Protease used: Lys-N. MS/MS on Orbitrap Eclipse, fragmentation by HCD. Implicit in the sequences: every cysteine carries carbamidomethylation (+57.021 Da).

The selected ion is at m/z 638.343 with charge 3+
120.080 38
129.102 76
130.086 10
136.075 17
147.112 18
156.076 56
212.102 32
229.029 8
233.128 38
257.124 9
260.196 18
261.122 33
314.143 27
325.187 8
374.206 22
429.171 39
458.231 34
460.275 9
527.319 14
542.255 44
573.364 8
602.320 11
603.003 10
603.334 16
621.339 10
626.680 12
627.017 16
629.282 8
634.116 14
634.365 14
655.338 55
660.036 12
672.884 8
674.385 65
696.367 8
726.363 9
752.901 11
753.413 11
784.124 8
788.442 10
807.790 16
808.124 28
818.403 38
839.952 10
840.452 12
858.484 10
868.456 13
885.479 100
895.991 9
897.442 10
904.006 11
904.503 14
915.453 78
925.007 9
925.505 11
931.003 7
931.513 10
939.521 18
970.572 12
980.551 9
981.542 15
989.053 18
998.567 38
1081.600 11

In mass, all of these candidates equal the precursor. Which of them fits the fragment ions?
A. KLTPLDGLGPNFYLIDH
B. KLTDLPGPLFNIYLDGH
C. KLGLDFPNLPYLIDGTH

Answer C: KLGLDFPNLPYLIDGTH.

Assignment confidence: almost certain, 99%
Peak labels: 885.479: b8; 915.453: y8; 674.385: b6; 156.076: y1; 655.338: y6; 542.255: y5; 429.171: y4; 998.567: b9; 233.128: internal PY-CO; 120.080: imm. F; 818.403: y7; 458.231: y8²⁺; 261.122: internal PY; 212.102: internal PN; 314.143: y3; 374.206: internal LPY; 136.075: imm. Y; 981.542: b9-NH3; 527.319: b5; 868.456: b8-NH3; 970.572: a9; 602.320: internal PYLID; 897.442: y8-H2O; 980.551: b9-H2O; 257.124: y2; 325.187: internal PNL